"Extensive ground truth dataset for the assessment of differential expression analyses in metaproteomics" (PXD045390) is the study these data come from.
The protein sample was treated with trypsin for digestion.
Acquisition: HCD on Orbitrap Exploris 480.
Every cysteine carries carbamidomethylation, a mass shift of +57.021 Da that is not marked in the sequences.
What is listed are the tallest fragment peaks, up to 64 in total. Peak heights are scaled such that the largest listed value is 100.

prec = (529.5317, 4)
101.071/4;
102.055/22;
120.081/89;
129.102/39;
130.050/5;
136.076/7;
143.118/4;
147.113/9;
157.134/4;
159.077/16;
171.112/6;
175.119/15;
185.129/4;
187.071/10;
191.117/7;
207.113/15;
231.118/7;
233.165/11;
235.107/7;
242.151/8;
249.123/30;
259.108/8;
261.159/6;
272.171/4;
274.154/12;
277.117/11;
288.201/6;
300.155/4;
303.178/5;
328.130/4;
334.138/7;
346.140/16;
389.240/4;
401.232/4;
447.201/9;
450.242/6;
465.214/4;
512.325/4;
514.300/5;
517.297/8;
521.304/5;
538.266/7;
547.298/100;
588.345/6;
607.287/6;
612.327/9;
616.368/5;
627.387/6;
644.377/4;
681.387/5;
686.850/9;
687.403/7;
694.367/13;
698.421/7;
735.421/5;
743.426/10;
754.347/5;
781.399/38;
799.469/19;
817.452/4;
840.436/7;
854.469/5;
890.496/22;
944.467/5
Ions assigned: imm Q = 101.071, imm E = 102.055, imm F = 120.081, y1-H2O = 129.102, imm Y = 136.076, y1 = 147.113, y3 = 389.240, y4 = 517.297, b4 = 538.266, b5-H2O = 607.287, y11++ = 681.387, b6 = 754.347, y7 = 890.496
Suggested sequence: KFDFSETELKPYLQLEK (90%)
Modifications: none; Formula: C99H151N21O30; Monoisotopic mass: 2114.0936 Da; Backbone bonds with an ion: 6 of 16; Residues the ladder does not order: K1-F4, S5-E6, T7-K10, P11-L13, L15-E16
Looks chimeric with: EFSFPFRQ/2 at m/z 529.26, with b2 = 277.117, y2 = 303.178, y3 = 450.242, y4 = 547.298, y5 = 694.367, y6 = 781.399